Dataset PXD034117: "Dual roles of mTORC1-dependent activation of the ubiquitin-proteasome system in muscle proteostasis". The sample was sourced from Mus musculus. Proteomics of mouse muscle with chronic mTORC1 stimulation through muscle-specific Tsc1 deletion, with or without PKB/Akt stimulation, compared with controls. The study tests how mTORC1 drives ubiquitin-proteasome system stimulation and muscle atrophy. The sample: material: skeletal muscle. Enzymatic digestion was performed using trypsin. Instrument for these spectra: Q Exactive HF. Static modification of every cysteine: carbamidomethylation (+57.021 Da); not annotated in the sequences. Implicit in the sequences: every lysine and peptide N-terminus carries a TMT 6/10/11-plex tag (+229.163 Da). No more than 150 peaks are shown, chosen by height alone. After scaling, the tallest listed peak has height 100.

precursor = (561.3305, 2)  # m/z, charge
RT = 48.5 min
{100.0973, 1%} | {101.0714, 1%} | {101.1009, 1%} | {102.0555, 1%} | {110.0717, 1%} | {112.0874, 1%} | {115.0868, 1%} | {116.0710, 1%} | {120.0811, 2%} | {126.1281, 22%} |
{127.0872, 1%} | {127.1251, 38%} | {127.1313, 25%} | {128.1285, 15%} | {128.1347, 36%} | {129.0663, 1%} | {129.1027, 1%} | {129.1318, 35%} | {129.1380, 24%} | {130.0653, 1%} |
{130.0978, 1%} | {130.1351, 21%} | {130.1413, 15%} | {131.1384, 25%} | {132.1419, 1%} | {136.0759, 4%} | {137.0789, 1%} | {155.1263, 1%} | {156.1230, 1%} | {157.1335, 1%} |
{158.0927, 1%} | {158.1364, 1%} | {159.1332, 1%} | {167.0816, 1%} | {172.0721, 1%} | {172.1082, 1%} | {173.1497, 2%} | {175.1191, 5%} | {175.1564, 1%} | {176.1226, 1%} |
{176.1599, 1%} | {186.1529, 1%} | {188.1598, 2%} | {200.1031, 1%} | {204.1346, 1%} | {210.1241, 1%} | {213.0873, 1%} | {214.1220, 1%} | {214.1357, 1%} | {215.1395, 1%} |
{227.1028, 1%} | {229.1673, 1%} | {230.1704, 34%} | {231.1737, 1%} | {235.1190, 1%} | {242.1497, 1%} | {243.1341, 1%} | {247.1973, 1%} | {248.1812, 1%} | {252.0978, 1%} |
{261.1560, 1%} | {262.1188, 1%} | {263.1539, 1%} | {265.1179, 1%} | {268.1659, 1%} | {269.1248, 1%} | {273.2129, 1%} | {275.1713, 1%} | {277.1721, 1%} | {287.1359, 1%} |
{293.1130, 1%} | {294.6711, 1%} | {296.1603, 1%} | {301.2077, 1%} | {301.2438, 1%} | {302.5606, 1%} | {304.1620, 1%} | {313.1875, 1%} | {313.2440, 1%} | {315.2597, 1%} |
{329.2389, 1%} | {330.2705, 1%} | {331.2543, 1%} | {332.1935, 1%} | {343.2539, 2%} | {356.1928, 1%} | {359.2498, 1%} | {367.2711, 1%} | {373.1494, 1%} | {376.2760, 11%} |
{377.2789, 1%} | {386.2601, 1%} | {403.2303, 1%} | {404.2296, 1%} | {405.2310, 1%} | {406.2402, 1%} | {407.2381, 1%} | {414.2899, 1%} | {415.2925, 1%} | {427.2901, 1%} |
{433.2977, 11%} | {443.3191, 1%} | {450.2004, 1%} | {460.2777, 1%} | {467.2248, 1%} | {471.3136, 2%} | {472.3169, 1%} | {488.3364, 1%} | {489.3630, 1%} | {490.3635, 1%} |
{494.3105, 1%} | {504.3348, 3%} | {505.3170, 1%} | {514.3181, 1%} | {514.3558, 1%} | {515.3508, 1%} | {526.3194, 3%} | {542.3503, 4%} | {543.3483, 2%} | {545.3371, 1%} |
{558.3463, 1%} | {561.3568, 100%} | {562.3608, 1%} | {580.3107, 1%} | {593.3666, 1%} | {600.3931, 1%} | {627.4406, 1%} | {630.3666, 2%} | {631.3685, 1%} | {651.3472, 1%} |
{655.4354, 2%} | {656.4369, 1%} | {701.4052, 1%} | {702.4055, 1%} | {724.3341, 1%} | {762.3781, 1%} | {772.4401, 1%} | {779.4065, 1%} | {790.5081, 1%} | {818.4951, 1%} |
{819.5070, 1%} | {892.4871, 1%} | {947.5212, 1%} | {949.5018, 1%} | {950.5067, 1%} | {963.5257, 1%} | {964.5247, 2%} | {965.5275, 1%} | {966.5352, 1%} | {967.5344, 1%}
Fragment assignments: 175.1191 = y1; 304.1620 = y2; 467.2248 = y3; 580.3107 = y4; 651.3472 = y5; 779.4065 = y6; 343.2539 = b1; 471.3136 = b2; 542.3503 = b3; 655.4354 = b4; 818.4951 = b5; 158.0927 = y1-17; 287.1359 = y2-17; 450.2004 = y3-17; 762.3781 = y6-17; 315.2597 = a1; 443.3191 = a2; 514.3558 = a3; 627.4406 = a4; 790.5081 = a5; 101.0714 = immonium Q; 102.0555 = immonium E; 112.0874 = immonium R-17; 136.0759 = immonium Y; 230.1704 = intact tag; 126.1281 = reporter ion; 127.1251 = reporter ion; 127.1313 = reporter ion; 128.1285 = reporter ion; 128.1347 = reporter ion; 129.1318 = reporter ion; 129.1380 = reporter ion; 130.1351 = reporter ion; 130.1413 = reporter ion; 131.1384 = reporter ion; 132.1419 = reporter ion 13C; 137.0789 = immonium Y 13C; 176.1226 = y1 13C; 231.1737 = intact tag 13C; 472.3169 = b2 13C; 656.4369 = b4 13C
Peptide: LQALYER
Confidence: confident
Monoisotopic mass: 1120.6443 Da; Matched intensity: 64%; Cleavages seen: 6 of 6; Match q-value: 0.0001; Protein: L-2-hydroxyglutarate dehydrogenase, mitochondrial (L2hgdh, Q91YP0); Protein positions: 150-156; Protein's organism: Mus musculus; Observed mass: 1120.646 Da